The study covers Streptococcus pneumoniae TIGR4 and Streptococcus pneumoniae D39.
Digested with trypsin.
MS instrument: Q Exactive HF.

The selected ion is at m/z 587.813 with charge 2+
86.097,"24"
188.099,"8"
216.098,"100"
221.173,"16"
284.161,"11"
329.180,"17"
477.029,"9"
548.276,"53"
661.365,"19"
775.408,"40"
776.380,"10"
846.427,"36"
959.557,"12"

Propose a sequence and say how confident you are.
1) TNLANISQTGR | very strong, 99%

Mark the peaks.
{"L/I immonium": 86.097, "b2": 216.098, "b3": 329.180, "y5": 548.276, "y6": 661.365, "y7": 775.408, "y8": 846.427}

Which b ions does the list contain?
b2 and b3.